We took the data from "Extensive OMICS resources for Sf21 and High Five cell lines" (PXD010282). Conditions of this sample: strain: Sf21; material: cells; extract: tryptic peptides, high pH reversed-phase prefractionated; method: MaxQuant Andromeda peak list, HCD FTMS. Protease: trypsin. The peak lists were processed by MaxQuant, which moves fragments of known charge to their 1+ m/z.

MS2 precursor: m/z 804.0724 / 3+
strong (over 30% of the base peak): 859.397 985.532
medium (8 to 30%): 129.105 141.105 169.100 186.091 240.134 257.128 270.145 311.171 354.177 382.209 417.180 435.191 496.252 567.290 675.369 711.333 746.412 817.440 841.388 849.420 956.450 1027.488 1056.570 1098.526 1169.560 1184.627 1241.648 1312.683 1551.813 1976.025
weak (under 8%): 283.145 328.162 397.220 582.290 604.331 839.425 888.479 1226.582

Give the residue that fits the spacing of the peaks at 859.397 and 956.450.
Taking the difference yields 97.053, in agreement with proline (P), residue mass 97.053.

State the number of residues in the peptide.
The peptide has 28 residues.

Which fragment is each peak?
y5 = 604.331 | y6 = 675.369 | y8 = 817.440 | y9 = 888.479 | y10 = 985.532 | y11 = 1056.570 | y13 = 1184.627 | y14 = 1241.648 | y15 = 1312.683 | y18 = 1551.813 | y24 = 1976.025 | b4 = 435.191 | b10 = 859.397 | b11 = 956.450 | b12 = 1027.488 | b13 = 1098.526 | b14 = 1169.560 | b15 = 1226.582 | b3-H2O = 270.145 | b4-H2O = 417.180 | b10-H2O = 841.388 | int(AAP) = 240.134 | int(AAPA) = 311.171 | int(PAGGA) = 354.177 | int(PAAAA) = 382.209

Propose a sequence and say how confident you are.
LSSM[Oxidation]PAGGAAPAAAGGAAPAAAAAEEKK
Conf.: confident

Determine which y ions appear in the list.
y5, y6, y8, y9, y10, y11, y13, y14, y15, y18 and y24.

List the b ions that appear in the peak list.
b4, b10, b11, b12, b13, b14 and b15.

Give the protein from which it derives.
Large ribosomal subunit protein P2 (LOC118274965, Q8WQJ0, Spodoptera frugiperda), residues 62 to 89.